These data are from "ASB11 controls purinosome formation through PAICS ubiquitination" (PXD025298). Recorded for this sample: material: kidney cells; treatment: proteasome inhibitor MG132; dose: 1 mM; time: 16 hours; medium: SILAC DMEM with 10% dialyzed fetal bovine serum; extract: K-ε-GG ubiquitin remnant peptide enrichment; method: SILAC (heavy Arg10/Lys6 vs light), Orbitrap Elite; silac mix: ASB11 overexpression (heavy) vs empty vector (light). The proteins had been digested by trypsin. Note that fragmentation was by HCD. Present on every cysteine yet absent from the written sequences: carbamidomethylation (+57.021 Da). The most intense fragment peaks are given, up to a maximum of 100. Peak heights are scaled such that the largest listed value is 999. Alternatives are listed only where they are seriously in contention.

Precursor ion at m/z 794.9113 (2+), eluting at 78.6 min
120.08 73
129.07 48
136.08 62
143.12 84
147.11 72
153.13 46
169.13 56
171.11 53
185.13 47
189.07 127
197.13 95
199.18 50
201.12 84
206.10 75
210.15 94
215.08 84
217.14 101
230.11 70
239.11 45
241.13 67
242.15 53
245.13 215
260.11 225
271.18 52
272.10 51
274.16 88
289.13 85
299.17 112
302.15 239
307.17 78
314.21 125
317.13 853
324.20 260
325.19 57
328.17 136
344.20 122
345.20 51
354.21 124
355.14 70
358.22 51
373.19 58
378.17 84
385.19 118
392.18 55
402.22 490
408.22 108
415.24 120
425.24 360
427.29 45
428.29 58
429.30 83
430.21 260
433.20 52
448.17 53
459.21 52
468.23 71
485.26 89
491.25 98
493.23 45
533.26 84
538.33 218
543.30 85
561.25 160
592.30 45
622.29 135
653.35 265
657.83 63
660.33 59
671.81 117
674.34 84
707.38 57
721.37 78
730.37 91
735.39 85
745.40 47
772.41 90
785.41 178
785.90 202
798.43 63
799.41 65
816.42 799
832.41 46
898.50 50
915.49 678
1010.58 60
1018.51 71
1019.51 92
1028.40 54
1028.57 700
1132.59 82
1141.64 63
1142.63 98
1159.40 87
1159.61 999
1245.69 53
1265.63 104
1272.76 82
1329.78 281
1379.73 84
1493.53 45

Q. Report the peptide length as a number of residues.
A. A total of 15 residues.

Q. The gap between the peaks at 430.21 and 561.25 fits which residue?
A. The match is methionine (M): gap 131.04, residue mass 131.04.

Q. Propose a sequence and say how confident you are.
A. GAMGIMLVYDITNGK(+6.02) [confident]

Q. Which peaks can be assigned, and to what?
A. 129.07 -> b(2) | 136.08 -> Imm-Y | 143.12 -> int(GI-CO) | 153.13 -> y(1) | 171.11 -> int(GI) | 189.07 -> int(MG) | 210.15 -> y(2) | 217.14 -> int(IM-CO) | 245.13 -> int(IM) | 260.11 -> b(3) | 289.13 -> a(4) | 302.15 -> int(MGI) | 307.17 -> y(3)-NH3 | 317.13 -> b(4) | 324.20 -> y(3) | 344.20 -> int(MLV) | 358.22 -> int(IML) | 373.19 -> int(AMGI) | 378.17 -> int(VYD) | 392.18 -> int(YDI) | 402.22 -> a(5) | 408.22 -> y(4)-NH3 | 415.24 -> int(GIML) | 425.24 -> y(4) | 430.21 -> b(5) | 433.20 -> int(MGIM) | 491.25 -> int(LVYD) | 493.23 -> int(YDIT) | 533.26 -> a(6) | 538.33 -> y(5) | 561.25 -> b(6) | 653.35 -> y(6) | 785.90 -> p-H2O^2 | 816.42 -> y(7) | 915.49 -> y(8) | 1028.57 -> y(9) | 1159.61 -> y(10) | 1265.63 -> b(12)

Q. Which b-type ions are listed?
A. b2, b3, b4, b5, b6 and b12.

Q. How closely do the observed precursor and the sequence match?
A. That is an error of -1.0 ppm, since the calculated m/z is 794.9121.